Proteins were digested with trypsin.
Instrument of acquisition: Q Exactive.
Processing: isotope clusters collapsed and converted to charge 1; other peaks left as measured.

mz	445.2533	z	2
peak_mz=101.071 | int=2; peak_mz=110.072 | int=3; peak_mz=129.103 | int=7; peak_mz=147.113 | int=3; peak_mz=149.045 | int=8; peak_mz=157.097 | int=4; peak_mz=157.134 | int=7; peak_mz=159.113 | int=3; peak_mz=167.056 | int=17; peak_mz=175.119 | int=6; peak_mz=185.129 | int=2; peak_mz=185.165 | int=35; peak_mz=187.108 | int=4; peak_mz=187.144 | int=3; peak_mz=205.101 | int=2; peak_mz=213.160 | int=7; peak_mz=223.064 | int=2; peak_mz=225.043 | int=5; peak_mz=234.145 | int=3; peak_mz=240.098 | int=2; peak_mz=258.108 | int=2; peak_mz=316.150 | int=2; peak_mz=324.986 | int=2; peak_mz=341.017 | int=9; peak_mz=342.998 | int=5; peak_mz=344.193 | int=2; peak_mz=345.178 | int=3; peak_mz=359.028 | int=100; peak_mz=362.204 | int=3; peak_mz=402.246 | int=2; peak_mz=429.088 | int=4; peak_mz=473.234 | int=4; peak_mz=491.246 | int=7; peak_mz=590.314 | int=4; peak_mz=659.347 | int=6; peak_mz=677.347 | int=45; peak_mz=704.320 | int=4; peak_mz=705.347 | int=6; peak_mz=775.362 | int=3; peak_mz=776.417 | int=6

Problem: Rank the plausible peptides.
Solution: LVSVEQSK (0.99)

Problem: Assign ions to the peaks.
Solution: [(101.071, "imm Q"), (129.103, "y1-18"), (147.113, "y1"), (185.165, "a2"), (213.160, "b2"), (234.145, "y2"), (316.150, "SVE internal"), (344.193, "y3-18"), (345.178, "y3-17"), (362.204, "y3"), (473.234, "y4-18"), (491.246, "y4"), (590.314, "y5"), (677.347, "y6"), (776.417, "y7")]

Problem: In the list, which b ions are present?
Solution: b2.